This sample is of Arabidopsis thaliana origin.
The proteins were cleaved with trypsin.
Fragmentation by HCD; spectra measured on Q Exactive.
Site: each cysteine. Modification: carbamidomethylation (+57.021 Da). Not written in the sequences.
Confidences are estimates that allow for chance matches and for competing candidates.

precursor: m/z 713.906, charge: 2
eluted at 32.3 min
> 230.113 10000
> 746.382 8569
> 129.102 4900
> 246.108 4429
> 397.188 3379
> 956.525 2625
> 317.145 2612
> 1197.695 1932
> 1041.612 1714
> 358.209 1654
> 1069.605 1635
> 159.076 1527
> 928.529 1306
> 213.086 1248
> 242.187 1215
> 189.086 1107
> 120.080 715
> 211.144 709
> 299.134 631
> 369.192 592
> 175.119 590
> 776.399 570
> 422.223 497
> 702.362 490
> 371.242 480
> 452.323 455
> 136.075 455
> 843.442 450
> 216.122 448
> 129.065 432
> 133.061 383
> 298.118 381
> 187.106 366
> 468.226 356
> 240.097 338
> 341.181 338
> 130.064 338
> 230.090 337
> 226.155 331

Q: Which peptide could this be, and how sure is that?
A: TIRYPDPLIKPN
Confidence: 99%

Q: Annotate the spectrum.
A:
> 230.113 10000 [y2]
> 746.382 8569 [b6]
> 129.102 4900 [?]
> 246.108 4429 [?]
> 397.188 3379 [?]
> 956.525 2625 [b8]
> 317.145 2612 [?]
> 1197.695 1932 [b10]
> 1041.612 1714 [a9]
> 358.209 1654 [y3]
> 1069.605 1635 [b9]
> 159.076 1527 [?]
> 928.529 1306 [a8]
> 213.086 1248 [y2-NH3]
> 242.187 1215 [IK internal]
> 189.086 1107 [?]
> 120.080 715 [?]
> 211.144 709 [PL internal]
> 299.134 631 [?]
> 369.192 592 [?]
> 175.119 590 [?]
> 776.399 570 [?]
> 422.223 497 [b7 2+]
> 702.362 490 [?]
> 371.242 480 [b3]
> 452.323 455 [PLIK internal]
> 136.075 455 [imm(Y)]
> 843.442 450 [b7]
> 216.122 448 [?]
> 129.065 432 [?]
> 133.061 383 [y1]
> 298.118 381 [?]
> 187.106 366 [?]
> 468.226 356 [?]
> 240.097 338 [?]
> 341.181 338 [y3-NH3]
> 130.064 338 [?]
> 230.090 337 [?]
> 226.155 331 [KP internal]

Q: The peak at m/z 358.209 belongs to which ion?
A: m/z 358.209 represents y3, namely the last 3 residues (KPN), charge 1+.